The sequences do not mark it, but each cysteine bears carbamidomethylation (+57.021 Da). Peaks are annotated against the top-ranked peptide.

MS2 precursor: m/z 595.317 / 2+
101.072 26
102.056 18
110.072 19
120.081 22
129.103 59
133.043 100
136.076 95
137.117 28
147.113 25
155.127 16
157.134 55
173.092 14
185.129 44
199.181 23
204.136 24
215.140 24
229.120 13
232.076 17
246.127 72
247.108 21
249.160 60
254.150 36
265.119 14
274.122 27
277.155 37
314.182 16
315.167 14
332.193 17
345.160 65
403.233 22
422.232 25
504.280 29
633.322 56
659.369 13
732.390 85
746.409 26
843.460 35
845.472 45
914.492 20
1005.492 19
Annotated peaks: 101.072 -> Imm-Q | 102.056 -> Imm-E | 129.103 -> y1-18 | 133.043 -> Imm-C(cam) | 147.113 -> y1 | 157.134 -> a2 | 185.129 -> b2 | 204.136 -> y2 | 314.182 -> y3-18 | 315.167 -> y3-17 | 332.193 -> y3 | 345.160 -> b3 | 403.233 -> y4 | 504.280 -> y5 | 633.322 -> y6 | 732.390 -> y7 | 845.472 -> y8
ID: LACIVETAQGK
Certainty: secure
Mods: only the fixed ones
Chemical formula: C50H88N14O17S
Matched intensity: 51%
Bond coverage: 9 of 10
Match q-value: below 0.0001
Protein: ATP-dependent RNA helicase DHX29 (DHX29, Q7Z478)
Location: 1243-1253
Precursor neutral mass: 1188.619 Da

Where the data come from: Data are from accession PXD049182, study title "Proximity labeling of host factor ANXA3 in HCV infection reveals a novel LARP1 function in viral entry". The study looks for host proteins near annexin A3 (ANXA3) in hepatitis C virus-infected hepatoma cells, using BioID2 proximity labeling with SILAC quantification. ANXA3-BioID2 or BioID2-only cells, HCV-infected or uninfected, were biotin-labeled. Conditions of this sample: organism: Homo sapiens; hepatitis C virus; strain: Huh7.5; material: cell lysate streptavidin pull-down; extract: biotinylated proteins, streptavidin enrichment, in-gel trypsin digest. The peptides result from digestion with trypsin. Fragment spectra were generated by HCD and measured on Q Exactive.